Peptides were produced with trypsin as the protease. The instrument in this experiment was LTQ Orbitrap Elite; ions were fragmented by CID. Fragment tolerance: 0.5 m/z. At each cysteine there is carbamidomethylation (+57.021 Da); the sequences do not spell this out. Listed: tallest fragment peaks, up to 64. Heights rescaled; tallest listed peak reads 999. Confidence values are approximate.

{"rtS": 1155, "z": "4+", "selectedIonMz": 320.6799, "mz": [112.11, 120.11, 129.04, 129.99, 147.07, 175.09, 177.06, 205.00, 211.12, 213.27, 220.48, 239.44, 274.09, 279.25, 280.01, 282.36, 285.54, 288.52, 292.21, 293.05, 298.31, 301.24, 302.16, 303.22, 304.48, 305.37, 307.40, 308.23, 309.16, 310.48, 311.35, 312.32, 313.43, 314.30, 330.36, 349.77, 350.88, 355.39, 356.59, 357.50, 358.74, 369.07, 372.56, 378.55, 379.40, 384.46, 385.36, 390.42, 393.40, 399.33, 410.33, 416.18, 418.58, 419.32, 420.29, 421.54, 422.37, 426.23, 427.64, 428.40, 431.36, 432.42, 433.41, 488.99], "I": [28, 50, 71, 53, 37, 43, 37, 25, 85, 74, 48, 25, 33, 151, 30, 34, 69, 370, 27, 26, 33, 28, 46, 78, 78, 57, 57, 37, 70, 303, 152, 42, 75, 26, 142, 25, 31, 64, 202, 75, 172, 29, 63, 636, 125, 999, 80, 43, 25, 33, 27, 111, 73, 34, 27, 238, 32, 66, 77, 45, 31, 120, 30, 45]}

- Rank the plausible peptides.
  [Gln->pyro-Glu]-QTGRPHGFLRK
Estimated confidence: near certain

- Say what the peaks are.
  147.07 = y1+ +K, 303.22 = y2+ +R, 416.18 = y3+ +L, 310.48 = y5++ +GF, 356.59 = y9+++, 112.11 = b1+ +[Gln->pyro-Glu]-Q, 426.23 = b4+ +TGR, 120.11 = imm. F

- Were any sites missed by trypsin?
  Yes, 1; the enzyme did not cut after R10.

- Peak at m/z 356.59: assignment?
  The ion observed at m/z 356.59 is y9+++. It represents the last 9 residues (GRPHGFLRK), charge 3+.

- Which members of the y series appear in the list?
  y1, y2, y3, y5 and y9.

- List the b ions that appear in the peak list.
  b1 and b4.